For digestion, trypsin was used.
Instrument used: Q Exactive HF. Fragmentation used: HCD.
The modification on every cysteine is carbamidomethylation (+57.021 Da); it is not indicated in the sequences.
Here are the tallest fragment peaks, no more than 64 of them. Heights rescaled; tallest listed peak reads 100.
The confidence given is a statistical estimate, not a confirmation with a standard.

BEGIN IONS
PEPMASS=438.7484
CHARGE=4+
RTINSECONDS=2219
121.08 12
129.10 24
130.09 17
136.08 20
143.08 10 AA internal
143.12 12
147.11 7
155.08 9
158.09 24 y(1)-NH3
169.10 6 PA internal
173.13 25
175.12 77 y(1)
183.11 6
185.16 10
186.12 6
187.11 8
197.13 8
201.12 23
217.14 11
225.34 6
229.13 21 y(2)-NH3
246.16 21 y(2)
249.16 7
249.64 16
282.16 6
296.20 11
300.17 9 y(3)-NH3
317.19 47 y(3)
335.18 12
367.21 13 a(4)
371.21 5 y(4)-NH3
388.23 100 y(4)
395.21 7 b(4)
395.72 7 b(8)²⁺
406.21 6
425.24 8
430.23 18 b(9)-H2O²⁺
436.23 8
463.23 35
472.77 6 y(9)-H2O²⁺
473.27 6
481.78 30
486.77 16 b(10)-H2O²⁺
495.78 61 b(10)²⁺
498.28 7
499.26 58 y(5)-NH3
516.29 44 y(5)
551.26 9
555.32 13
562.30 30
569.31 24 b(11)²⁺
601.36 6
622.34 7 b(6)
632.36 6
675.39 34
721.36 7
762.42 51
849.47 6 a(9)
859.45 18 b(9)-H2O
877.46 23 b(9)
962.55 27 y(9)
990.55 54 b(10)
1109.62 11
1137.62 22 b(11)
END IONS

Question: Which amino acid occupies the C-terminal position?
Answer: Arginine [R].

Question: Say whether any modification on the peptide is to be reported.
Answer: No, there is none to report.

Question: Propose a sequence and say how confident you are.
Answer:
#1 SGLHARPASLFVQAAAR, 99%
Probably mixed in: ISLVGAGMK, charge 2, m/z 438.26; its peaks: y(1) 147.11 | b(2) 201.12 | y(3) 335.18 | y(4) 406.21 | y(5) 463.23 | y(6) 562.30 | y(7) 675.39 | y(8) 762.42